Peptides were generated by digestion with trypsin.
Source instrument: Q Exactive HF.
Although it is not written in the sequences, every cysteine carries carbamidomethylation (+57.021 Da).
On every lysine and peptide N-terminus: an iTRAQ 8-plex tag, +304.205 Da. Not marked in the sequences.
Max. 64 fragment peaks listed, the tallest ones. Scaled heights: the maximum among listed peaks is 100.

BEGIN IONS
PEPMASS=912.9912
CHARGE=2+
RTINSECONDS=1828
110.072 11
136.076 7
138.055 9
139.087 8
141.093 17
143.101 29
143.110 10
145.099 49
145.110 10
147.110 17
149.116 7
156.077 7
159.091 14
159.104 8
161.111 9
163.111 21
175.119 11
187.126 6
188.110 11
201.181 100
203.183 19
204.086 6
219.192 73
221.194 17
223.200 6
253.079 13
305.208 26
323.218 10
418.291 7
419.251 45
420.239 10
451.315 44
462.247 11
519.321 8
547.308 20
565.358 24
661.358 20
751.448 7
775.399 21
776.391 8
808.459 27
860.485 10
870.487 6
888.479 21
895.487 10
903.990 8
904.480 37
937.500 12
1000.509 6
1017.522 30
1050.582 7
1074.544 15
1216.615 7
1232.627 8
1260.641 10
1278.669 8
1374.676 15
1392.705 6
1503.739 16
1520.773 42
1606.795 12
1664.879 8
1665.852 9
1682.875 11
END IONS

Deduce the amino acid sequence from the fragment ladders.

Precursor: m/z 912.9912; charge: 2+; neutral mass: 1823.968 Da.

The y series is read from the C-terminus and starts from water plus a proton (19.018):
y1 451.315: +432.297 = K(+304.21)
y2 565.358: +114.043 = N
y3 751.448: +186.090 = W
y4 808.459: +57.011 = G
y5 937.500: +129.041 = E
y6 1050.582: +113.082 = L/I
y8 1278.669: +228.087 = a mass that would fit M + P, or N + N
Remainder from the last y ion to MH+: 546.31 = a mass that would fit N + Q, after taking off the terminal +304.21

We read the b series from the N-terminus, starting from a proton (1.007):
b1 419.251: +418.244 = N with the terminal +304.21
b2 547.308: +128.057 = Q
b3 661.358: +114.050 = N
b4 775.399: +114.041 = N
b5 888.479: +113.080 = L/I
b6 1017.522: +129.043 = E
b7 1074.544: +57.022 = G
b8 1260.641: +186.097 = W
b9 1374.676: +114.035 = N
Subtracting water and the last b ion from MH+: 432.29 = K(+304.21)

The matching peptide is NQNNLEGWNK; 1823.974 Da is its calculated mass. The ladders do not distinguish L from I.

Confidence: 0.99
Fragment matches: 451.315 -> y1 | 565.358 -> y2 | 751.448 -> y3 | 808.459 -> y4 | 937.500 -> y5 | 1050.582 -> y6 | 1278.669 -> y8 | 419.251 -> b1 | 547.308 -> b2 | 661.358 -> b3 | 775.399 -> b4 | 888.479 -> b5 | 1017.522 -> b6 | 1074.544 -> b7 | 1260.641 -> b8 | 1374.676 -> b9 | 1000.509 -> b6-17 | 519.321 -> a2 | 860.485 -> a5 | 1232.627 -> a8 | 903.990 -> precursor-18^2+ | 904.480 -> precursor-17^2+ | 159.091 -> Imm-W